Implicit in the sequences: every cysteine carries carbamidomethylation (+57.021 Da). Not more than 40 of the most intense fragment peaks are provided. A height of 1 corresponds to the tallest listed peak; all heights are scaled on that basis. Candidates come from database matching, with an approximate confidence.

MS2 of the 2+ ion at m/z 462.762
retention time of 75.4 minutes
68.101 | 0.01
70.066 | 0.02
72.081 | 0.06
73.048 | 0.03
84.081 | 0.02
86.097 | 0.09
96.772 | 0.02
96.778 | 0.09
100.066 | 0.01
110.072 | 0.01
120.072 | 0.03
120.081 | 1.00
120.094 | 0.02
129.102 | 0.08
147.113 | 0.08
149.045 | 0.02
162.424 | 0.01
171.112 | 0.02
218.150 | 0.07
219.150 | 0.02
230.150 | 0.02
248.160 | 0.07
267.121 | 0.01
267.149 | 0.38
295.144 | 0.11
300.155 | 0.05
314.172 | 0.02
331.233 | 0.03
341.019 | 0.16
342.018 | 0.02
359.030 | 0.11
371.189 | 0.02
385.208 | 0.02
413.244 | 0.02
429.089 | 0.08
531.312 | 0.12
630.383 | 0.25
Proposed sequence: FFVAELAK (confident, 99%)
Modifications: none | Intensity explained: 75% | Cleavages seen: 5 of 7 | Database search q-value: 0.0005 | Protein's organism: Bacillus subtilis | Precursor neutral mass: 923.509 Da
Explained peaks: immonium V 72.081, immonium K-NH3 84.081, immonium L/I 86.097, immonium F 120.081, y1-H2O 129.102, y1 147.113, internal-VA 171.112, y2 218.150, a2 267.149, b2 295.144, internal-VAE 300.155, internal-AEL 314.172, y3 331.233, internal-AELA 385.208, y5 531.312, y6 630.383

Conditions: Organisms in this study: Escherichia coli and Bacillus subtilis subsp. subtilis 6051-HGW. The sample: strain: ATCC 6051; material: cells; medium: Bacillus minimal medium with glucose; treatment: glucose-2-13C labeling; dose: 0% 13C2 glucose (natural abundance). The protease here was trypsin. Acquired on Q Exactive Plus with HCD.